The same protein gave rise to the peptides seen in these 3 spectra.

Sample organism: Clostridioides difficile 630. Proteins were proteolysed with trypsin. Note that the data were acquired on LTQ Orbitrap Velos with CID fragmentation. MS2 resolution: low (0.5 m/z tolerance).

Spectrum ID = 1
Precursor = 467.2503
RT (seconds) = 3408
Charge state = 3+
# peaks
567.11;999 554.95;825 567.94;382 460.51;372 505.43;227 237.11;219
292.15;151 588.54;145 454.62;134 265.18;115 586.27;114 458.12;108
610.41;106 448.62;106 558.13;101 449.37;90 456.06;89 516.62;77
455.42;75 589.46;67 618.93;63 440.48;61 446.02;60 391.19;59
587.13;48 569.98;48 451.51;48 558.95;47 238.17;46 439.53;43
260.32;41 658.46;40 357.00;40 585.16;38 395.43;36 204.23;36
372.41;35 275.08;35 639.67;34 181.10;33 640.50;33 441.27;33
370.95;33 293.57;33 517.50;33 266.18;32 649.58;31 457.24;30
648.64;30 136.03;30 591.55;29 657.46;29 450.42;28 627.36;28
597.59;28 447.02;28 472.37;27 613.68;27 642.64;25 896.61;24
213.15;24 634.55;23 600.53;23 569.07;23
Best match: YQVIFYPEGKR [0.99]
What each peak is: y9^2+ = 554.95; y8^2+ = 505.43; b2 = 292.15; y5 = 586.27; y7^2+ = 448.62; b7^2+ = 456.06; y10^2+ = 618.93; b3 = 391.19; y5 iso1 = 587.13

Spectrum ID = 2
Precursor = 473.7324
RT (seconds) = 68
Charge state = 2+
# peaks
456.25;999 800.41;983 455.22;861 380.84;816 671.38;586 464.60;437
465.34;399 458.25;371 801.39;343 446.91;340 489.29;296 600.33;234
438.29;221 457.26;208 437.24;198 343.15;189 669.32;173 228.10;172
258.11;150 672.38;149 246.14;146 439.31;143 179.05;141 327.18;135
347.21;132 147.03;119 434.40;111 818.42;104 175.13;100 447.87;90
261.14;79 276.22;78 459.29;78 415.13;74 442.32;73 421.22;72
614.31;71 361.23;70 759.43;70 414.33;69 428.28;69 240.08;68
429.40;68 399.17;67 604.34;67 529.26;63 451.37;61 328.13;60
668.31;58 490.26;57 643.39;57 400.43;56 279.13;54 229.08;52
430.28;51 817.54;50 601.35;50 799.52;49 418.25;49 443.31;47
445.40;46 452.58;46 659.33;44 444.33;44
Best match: ADRDAAAEK [0.99]
What each peak is: b8 = 800.41; y7^2+ = 380.84; b7 = 671.38; prec-H2O^2+ = 464.60; b4 = 458.25; b8 iso1 = 801.39; y5 = 489.29; b6 = 600.33; y8^2+ = 438.29; b3 = 343.15; y2-H2O = 258.11; b7 iso1 = 672.38; y3 = 347.21; y1 = 147.03; y2 = 276.22; b4 iso1 = 459.29; y6 = 604.34; b5 = 529.26; y5 iso1 = 490.26; a7 = 643.39; b6 iso1 = 601.35; y4 = 418.25

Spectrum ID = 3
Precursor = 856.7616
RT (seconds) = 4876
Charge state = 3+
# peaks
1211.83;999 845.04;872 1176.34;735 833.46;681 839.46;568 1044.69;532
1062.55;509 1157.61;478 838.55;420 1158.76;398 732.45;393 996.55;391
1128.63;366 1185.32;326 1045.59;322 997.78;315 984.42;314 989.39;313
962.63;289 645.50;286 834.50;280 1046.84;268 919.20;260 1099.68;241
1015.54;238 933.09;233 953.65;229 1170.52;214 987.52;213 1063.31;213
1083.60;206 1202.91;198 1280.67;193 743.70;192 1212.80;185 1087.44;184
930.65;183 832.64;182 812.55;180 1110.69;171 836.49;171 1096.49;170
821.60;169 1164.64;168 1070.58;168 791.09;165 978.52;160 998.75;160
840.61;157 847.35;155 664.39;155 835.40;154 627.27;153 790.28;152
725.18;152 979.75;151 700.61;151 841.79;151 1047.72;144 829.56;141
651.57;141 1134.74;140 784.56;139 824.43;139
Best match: VINAKEESIDIDASSYTSAENLAK [0.99]
What each peak is: b23^2+ = 1211.83; b22^2+ = 1176.34; y8 = 833.46; b20^2+ = 1062.55; y7 = 732.45; y9 = 996.55; b18^2+ = 962.63; y6 = 645.50; y8 iso1 = 834.50; b17^2+ = 919.20; b10 = 1099.68; b18-H2O^2+ = 953.65; y11 = 1170.52; y10 = 1083.60; b14^2+ = 743.70; b21-H2O^2+ = 1110.69; y9-H2O = 978.52; b12^2+ = 664.39

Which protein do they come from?
Precursor of the S-layer proteins (slpA, Q183M8).

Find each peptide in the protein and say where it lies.
ADRDAAAEK (79-87), VINAKEESIDIDASSYTSAENLAK (271-294), YQVIFYPEGKR (330-340).

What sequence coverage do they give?
6% of the sequence (44 out of 719 residues).